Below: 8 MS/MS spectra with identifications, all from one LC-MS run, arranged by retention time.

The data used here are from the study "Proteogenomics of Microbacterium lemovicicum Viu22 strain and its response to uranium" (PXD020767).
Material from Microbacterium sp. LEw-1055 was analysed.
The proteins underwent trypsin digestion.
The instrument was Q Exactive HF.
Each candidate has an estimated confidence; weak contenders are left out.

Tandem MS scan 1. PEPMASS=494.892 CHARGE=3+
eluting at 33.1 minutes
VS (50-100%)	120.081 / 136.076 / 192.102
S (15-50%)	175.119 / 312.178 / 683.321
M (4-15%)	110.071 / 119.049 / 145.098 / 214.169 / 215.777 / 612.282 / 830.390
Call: YTADTTFAANDHR
P(correct): 0.90
Calculated mass: 1481.6535 Da
Peak labels: imm H = 110.071, imm F = 120.081, imm Y = 136.076, y1 = 175.119, y2 = 312.178, y5 = 612.282, y6 = 683.321, y7 = 830.390

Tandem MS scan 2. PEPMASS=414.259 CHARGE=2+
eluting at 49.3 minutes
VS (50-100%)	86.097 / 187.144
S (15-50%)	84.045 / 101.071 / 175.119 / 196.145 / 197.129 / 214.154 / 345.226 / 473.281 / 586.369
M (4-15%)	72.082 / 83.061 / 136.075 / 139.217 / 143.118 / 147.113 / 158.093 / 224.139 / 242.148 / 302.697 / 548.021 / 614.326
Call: QLLQGIR
P(correct): 0.98
Calculated mass: 826.5025 Da | Source protein: Glucose-6-phosphate dehydrogenase (zwf, A0ACD4BAP3)
Peak labels: imm Q-NH3 = 84.045, imm L/I = 86.097, a1 = 101.071, y1-NH3 = 158.093, y1 = 175.119, a2 = 214.154, b2-H2O = 224.139, b2 = 242.148, y3 = 345.226, y4 = 473.281, y5 = 586.369

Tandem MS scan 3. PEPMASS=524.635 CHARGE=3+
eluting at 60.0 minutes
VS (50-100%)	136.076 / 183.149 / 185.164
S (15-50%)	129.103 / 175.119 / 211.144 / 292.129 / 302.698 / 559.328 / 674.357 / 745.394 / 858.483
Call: LVPIYQIADKQQR
P(correct): 0.90
Calculated mass: 1570.8831 Da
Peak labels: imm Y = 136.076, y1 = 175.119, internal PI-CO = 183.149, a2 = 185.164, internal PI = 211.144, internal YQ = 292.129, y4 = 559.328, y5 = 674.357, y6 = 745.394, y7 = 858.483

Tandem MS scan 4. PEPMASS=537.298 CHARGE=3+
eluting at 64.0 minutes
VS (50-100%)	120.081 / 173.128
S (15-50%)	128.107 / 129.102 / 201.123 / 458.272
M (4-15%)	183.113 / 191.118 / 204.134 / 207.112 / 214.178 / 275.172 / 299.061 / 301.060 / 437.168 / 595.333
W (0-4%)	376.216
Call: SIFSDSIKDKLTAGK
P(correct): 0.90
Calculated mass: 1608.8723 Da
Peak labels: imm F = 120.081, y1-H2O = 129.102, a2 = 173.128, b2-H2O = 183.113, b2 = 201.123, y2 = 204.134, y3 = 275.172, y4 = 376.216, internal FSDS = 437.168

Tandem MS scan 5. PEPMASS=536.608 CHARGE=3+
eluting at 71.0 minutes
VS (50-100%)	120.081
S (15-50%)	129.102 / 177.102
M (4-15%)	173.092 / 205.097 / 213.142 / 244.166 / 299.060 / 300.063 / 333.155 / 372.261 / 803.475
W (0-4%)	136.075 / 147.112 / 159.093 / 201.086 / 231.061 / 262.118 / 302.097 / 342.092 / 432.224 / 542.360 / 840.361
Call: GFAEDDAVFNAVKPK
P(correct): 0.90
Calculated mass: 1606.7991 Da
Peak labels: imm F = 120.081, y1-H2O = 129.102, y1 = 147.112, internal AE-CO = 173.092, a2 = 177.102, internal AE = 201.086, b2 = 205.097, internal DD = 231.061, y2 = 244.166, internal FN = 262.118, internal DDA = 302.097, internal FNA = 333.155, y3 = 372.261, internal AVFN = 432.224, y5 = 542.360, y7 = 803.475

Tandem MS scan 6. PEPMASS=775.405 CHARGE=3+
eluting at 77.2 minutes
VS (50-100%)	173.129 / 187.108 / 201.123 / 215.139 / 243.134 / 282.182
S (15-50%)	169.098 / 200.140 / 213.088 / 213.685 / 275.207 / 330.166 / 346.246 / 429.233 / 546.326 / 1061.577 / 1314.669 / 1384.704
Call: VSIEVSPDLAHDTEATIAEAKK
P(correct): 0.90
Calculated mass: 2323.1907 Da
Peak labels: b2-H2O = 169.098, internal SI-CO = 173.129, b2 = 187.108, internal AK = 200.140, internal SI = 201.123, internal PD = 213.088, internal TI = 215.139, internal IE = 243.134, y2 = 275.207, b3-H2O = 282.182, internal SIE = 330.166, y3 = 346.246, b4 = 429.233, y5 = 546.326, y10 = 1061.577, y13 = 1384.704

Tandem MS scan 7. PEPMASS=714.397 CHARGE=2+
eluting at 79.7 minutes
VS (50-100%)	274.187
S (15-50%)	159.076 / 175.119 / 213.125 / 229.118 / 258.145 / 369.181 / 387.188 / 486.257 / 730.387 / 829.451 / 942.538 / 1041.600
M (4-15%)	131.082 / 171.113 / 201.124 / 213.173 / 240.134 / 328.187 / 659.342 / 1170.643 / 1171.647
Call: SAVEVLVANGVDVR
P(correct): 0.99
Calculated mass: 1426.7780 Da
Peak labels: a2 = 131.082, b2 = 159.076, internal AV = 171.113, y1 = 175.119, internal VE-CO = 201.124, internal VE = 229.118, b3-H2O = 240.134, b3 = 258.145, y2 = 274.187, internal VEV = 328.187, b4-H2O = 369.181, b4 = 387.188, b5 = 486.257, y6 = 659.342, y7 = 730.387, y8 = 829.451, y9 = 942.538, y10 = 1041.600, y11 = 1170.643, y11 isotope = 1171.647

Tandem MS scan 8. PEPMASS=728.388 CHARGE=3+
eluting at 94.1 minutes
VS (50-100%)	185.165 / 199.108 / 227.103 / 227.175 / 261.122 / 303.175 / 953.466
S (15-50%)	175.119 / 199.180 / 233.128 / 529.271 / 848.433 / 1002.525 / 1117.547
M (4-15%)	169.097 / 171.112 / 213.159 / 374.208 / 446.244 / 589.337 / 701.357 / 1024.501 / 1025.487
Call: IVPYLAQAGFVAPEPTPEQR
P(correct): 0.90
Calculated mass: 2182.1423 Da
Peak labels: internal AP = 169.097, internal VA = 171.112, y1 = 175.119, a2 = 185.165, internal PT = 199.108, b2 = 213.159, internal PE = 227.103, internal PY-CO = 233.128, internal PY = 261.122, y2 = 303.175, internal PYL = 374.208, y4 = 529.271, y8 = 953.466, y9 = 1024.501